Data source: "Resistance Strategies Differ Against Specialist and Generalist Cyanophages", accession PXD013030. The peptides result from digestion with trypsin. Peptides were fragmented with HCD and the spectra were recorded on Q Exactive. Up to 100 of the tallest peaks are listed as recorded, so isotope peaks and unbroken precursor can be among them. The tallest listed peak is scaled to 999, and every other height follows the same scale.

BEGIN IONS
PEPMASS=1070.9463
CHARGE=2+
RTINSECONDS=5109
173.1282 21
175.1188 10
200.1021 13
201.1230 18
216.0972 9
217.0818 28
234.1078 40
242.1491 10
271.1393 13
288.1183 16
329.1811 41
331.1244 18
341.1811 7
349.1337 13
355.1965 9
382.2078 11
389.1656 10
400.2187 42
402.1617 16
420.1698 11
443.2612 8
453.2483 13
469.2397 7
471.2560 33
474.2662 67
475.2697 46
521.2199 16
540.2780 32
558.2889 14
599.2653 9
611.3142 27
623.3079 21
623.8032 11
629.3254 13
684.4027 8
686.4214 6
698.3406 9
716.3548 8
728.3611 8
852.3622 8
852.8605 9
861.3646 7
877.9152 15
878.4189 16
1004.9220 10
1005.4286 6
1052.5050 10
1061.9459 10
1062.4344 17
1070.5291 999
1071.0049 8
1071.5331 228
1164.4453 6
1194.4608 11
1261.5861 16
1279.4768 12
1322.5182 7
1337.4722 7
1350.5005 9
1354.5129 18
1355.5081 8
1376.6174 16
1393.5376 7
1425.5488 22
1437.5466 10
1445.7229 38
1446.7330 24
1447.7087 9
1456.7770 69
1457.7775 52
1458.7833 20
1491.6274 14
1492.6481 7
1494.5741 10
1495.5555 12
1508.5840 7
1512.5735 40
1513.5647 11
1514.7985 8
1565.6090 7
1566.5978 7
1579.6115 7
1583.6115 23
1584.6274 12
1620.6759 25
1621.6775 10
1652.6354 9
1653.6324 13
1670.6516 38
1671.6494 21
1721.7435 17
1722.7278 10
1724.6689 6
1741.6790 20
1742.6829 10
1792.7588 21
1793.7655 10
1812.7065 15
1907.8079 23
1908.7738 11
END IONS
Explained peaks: y2 +TN (234.11), y3 +D (349.13), y4 +A (420.17), y5 +T (521.22), y11 (1194.46), y12 +C[+57.0215] (1354.51), y13 +A (1425.55), y14 +S (1512.57), y15 +A (1583.61), y16 +S (1670.65), y17 +A (1741.68), y18 +A (1812.71), b2 +SL (201.12), b3 +Q (329.18), b4 +A (400.22), b5 +A (471.26), b6 +S (558.29), b7 +A (629.33), b8 +S (716.35), b11 +AC[+57.0215]D (1062.43), b13 +KA (1261.59), b14 +D (1376.62), b15 +D (1491.63), b16 +E (1620.68), b17 +T (1721.74), b17++ (861.36), b18 +A (1792.76), b19 +D (1907.81), b20++ +T (1004.92), y2-H2O (216.10), y2-NH3 (217.08), y3-H2O (331.12), y4-H2O (402.16), y12-NH3 (1337.47), y14-H2O (1494.57), y14-NH3 (1495.56), y15-H2O (1565.61), y15-NH3 (1566.60), y16-H2O (1652.64), y16-NH3 (1653.63), y17-NH3 (1724.67), b4-H2O (382.21), b5-H2O (453.25), b6-H2O (540.28), b7-H2O (611.31), b8-H2O (698.34), b17-H2O++ (852.36), a2 (173.13), a5 (443.26), prec-H2O++ (1061.95), internal QA (200.10), internal LQ (242.15), internal QAA (271.14), internal TAD (288.12), internal TADT (389.17), b17-H2O++ iso1 (852.86), b20++ iso1 (1005.43), y12 iso1 (1355.51), y14 iso1 (1513.56), y15 iso1 (1584.63), b16 iso1 (1621.68), y16 iso1 (1671.65), y17 iso1 (1742.68), b18 iso1 (1793.77)
Proposed peptide: SLQAASASAC[+57.0215]DKADDETADTN
Probability correct: 99%
PTMs: carbamidomethylation on C10
Formula: C82H133N25O40S
Backbone bonds with an ion: 18 of 20
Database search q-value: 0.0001
Residues whose order the peaks leave open: S1-L2, K12-A13